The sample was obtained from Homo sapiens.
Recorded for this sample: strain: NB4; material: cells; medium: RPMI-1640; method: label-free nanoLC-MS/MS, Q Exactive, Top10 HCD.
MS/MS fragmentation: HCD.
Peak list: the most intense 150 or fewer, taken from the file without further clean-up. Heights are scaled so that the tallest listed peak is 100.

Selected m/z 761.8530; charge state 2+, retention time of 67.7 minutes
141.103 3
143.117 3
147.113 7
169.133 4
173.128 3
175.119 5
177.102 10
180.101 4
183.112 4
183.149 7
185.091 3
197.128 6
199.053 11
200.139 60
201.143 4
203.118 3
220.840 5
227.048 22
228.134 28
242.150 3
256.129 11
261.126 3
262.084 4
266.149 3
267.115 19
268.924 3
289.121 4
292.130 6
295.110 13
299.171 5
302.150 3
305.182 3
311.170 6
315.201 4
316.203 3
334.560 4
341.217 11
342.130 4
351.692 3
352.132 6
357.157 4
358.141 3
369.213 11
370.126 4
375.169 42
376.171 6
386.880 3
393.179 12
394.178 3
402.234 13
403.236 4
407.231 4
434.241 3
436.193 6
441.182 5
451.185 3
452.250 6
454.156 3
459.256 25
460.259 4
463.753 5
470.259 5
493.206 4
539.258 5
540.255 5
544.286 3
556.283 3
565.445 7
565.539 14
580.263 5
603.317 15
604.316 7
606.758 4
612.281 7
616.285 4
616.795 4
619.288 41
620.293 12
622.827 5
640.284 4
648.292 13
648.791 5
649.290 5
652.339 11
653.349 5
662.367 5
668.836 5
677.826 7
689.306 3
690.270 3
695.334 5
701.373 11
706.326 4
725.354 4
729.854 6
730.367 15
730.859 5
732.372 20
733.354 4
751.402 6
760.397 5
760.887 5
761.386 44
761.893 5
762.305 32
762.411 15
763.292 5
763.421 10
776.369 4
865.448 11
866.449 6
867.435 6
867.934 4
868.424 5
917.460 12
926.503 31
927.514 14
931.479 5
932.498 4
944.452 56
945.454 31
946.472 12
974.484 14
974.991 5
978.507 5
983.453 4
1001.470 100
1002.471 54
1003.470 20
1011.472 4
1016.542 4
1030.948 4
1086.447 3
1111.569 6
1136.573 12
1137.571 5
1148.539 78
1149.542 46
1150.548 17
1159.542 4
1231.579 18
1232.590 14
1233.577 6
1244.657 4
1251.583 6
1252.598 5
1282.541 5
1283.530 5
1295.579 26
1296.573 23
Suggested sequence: NIM[Oxidation]FGPDIC[Carbamidomethyl]GPGTK
Match probability: 99%
Also possible: n/a
Molecular formula: C65H103N17O21S2; Precursor error: -2.7 ppm; Intensity explained: 53%; Cleavages seen: 10 of 13; Source protein: Calreticulin (CALR, P27797); Species: Homo sapiens; Order not fixed by the main ion series: N1-I2, P6-D7, G12-T13
Peak identities:
147.113  y1
200.139  a2
201.143  a2 13C
228.134  b2
256.129  internal-PGT
261.126  internal-IM[Oxidation]
267.115  internal-M[Oxidation]F-CO
295.110  internal-M[Oxidation]F
302.150  internal-FGP
305.182  y3
311.170  b3-CH4SO
352.132  internal-M[Oxidation]FG
357.157  b3-H2O
358.141  b3-NH3
375.169  b3
376.171  b3 13C
402.234  y4
403.236  y4 13C
459.256  y5
460.259  y5 13C
619.288  y6
620.293  y6 13C
648.292  y12^2
648.791  y12^2 13C
649.290  y12^2 13C2
729.854  prec-CH4SO^2
732.372  y7
944.452  y9
945.454  y9 13C
983.453  y10-H2O
1001.470  y10
1002.471  y10 13C
1003.470  y10 13C2
1148.539  y11
1149.542  y11 13C
1150.548  y11 13C2
1231.579  y12-CH4SO
1232.590  y12-CH4SO 13C
1295.579  y12
1296.573  y12 13C